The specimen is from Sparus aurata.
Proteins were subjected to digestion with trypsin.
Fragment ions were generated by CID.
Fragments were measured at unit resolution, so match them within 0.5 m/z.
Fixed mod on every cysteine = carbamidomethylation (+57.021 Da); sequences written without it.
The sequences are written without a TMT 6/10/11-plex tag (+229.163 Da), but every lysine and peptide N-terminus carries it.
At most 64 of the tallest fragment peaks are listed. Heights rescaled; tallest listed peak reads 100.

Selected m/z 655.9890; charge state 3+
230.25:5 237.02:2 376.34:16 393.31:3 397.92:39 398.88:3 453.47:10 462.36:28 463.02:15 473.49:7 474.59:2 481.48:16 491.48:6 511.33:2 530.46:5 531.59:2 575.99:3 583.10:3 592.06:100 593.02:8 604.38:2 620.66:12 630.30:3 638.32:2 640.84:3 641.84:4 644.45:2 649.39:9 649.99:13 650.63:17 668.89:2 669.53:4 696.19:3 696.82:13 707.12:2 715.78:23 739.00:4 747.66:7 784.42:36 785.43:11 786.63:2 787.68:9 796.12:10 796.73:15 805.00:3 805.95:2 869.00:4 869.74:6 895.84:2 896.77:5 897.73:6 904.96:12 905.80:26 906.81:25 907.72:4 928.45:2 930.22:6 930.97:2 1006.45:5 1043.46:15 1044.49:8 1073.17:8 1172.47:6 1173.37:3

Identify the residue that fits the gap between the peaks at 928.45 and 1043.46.
It works out to 115.01, which fits aspartate (D) (residue mass 115.03).

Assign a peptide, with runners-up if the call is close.
YFEDGSDEFRDK, probability 0.99

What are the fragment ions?
376.34 -> y1+ | 393.31 -> b1+ | 397.92 -> y4++ | 462.36 -> y5++ | 491.48 -> y2+ | 592.06 -> y8++ | 649.39 -> y9++ | 669.53 -> b3+ | 784.42 -> b4+ | 785.43 -> b4+ 13C | 787.68 -> y11++ | 796.12 -> b11++ | 928.45 -> b6+ | 1043.46 -> b7+ | 1044.49 -> b7+ 13C | 1172.47 -> b8+ | 1173.37 -> b8+ 13C

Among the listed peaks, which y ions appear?
y1, y2, y4, y5, y8, y9 and y11.

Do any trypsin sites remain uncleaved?
1 missed, following R10.

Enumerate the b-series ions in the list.
b1, b3, b4, b6, b7, b8 and b11.

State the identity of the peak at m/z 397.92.
The signal at m/z 397.92 is annotated y4++: the last 4 residues (FRDK), charge 2+.